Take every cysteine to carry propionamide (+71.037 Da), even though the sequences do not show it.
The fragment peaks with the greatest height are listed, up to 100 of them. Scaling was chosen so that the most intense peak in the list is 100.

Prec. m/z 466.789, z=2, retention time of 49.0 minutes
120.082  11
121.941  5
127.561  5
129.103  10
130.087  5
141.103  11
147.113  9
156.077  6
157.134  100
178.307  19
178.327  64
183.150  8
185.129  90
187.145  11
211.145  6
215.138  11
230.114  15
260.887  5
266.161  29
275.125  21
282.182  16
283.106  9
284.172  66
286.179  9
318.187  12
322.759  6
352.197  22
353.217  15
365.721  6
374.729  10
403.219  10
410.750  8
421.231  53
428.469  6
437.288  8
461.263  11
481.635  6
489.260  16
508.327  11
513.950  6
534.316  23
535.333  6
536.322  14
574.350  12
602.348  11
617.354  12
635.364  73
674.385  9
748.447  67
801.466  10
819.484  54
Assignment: IAITLHHK (secure)
Calculated monoisotopic mass: 931.5603 Da
Explained intensity: 69%
Precursor neutral mass: 931.563 Da
Peptide ends: one end was not made by the enzyme
Order taken from the database: none
Ions assigned: a2 = 157.134 | b2 = 185.129 | y5 = 635.364 | y6 = 748.447 | y2 = 284.172 | y7 = 819.484 | y3 = 421.231 | y2-H2O = 266.161 | y4 = 534.316 | int(TLH) = 352.197 | int(HH) = 275.125 | int(TLHH) = 489.260 | y5-H2O = 617.354 | y5++ = 318.187 | int(IT-CO) = 187.145 | int(IT) = 215.138 | y6++ = 374.729 | y1-H2O = 129.103 | y3-H2O = 403.219 | int(AIT) = 286.179 | y1 = 147.113 | y6-H2O++ = 365.721 | y1-NH3 = 130.087

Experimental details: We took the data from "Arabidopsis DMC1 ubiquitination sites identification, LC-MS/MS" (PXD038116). The study asks how the meiotic recombinase DMC1 of Arabidopsis is ubiquitinated and degraded. Recombinant DMC1 expressed in and purified from E. coli was ubiquitinated in vitro and analysed by LC-MS/MS to map ubiquitinated lysines. Proteins were subjected to digestion with trypsin. The mass spectrometer used for acquisition was Orbitrap Fusion Lumos.